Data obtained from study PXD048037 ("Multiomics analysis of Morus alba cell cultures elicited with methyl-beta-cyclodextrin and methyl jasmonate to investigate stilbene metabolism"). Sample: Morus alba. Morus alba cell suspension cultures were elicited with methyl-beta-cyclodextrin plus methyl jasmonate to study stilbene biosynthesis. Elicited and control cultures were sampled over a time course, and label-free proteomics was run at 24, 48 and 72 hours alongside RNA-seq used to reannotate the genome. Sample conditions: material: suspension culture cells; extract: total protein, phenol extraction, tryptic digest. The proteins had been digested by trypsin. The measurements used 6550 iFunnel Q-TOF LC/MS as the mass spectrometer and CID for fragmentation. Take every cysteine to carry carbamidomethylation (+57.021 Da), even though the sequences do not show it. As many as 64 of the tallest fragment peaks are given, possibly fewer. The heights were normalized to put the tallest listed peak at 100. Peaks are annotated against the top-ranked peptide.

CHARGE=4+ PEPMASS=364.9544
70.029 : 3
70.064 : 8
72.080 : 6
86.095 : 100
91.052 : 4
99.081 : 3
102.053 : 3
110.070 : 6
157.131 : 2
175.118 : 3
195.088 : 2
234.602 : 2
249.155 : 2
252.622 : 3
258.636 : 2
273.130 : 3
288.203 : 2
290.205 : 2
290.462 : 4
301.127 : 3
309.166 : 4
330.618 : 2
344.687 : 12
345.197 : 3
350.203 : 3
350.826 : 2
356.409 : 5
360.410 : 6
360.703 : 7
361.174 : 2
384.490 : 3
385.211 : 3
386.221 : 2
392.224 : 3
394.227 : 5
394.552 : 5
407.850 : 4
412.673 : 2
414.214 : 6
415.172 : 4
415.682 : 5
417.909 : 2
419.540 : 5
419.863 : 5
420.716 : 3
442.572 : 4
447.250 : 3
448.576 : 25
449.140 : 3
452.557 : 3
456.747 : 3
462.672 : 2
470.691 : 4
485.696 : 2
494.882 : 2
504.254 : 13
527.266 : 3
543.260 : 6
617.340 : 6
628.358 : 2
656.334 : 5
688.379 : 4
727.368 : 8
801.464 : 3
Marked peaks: 504.25 = y4, 617.34 = y5 +L, 688.38 = y6 +A, 344.69 = y6^2, 801.46 = y7 +I, 394.23 = y10^3 +HLE, 448.58 = y11^3 +Y, 414.21 = b3 +LYH, 656.33 = b5 +LE, 385.21 = b6^2 +I, 456.75 = y8-18^2, 249.16 = a2, 386.22 = a3, 360.70 = precursor-17^4, 195.09 = internal-GH, 301.13 = internal-YH, 86.10 = immonium L/I, 110.07 = immonium H
Peptide call: LYHLEIALGHYK
Confidence in the match: 0.99
Modified residues: none | Elemental formula: C70H105N17O17 | Matched intensity: 56% | Bond coverage: 7 of 11 | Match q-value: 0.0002 | Source protein: Glutathione S-transferase (L484_027200, W9S168) | Order not shown by the fragments: L4-E5, G9-K12